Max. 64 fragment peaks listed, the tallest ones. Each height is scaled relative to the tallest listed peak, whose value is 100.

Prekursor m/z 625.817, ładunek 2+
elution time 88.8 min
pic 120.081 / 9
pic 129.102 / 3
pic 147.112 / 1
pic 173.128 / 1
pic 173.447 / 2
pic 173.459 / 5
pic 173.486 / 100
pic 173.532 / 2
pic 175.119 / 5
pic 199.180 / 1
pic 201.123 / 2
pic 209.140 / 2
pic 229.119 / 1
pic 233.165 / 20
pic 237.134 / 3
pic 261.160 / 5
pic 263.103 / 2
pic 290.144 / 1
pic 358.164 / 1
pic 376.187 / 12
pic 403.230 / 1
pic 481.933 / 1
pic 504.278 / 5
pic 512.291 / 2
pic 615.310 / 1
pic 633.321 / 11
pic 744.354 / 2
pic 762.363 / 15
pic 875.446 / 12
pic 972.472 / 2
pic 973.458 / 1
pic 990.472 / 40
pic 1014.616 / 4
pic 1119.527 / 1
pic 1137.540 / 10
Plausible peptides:
  IFDLEETLDR [very high]
Mods: none
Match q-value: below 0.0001
Observed mass: 1249.619 Da
Residues whose order the peaks leave open: none
Peaks accounted for: [(175.119, "y1"), (290.144, "y2"), (403.230, "y3"), (504.278, "y4"), (633.321, "y5"), (762.363, "y6"), (875.446, "y7"), (990.472, "y8"), (1137.540, "y9"), (261.160, "b2"), (376.187, "b3"), (615.310, "y5-H2O"), (744.354, "y6-H2O"), (972.472, "y8-H2O"), (1119.527, "y9-H2O"), (233.165, "a2"), (201.123, "internal DL-CO"), (229.119, "internal DL"), (263.103, "internal FD"), (120.081, "immonium F")]

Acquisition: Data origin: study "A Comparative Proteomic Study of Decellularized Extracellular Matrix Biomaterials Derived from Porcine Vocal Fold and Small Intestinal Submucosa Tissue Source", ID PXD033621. Organism(s): Sus scrofa. Recorded for this sample: material: vocal fold; treatment: decellularized. The peptides come from proteins digested with trypsin. The instrument was Orbitrap Fusion.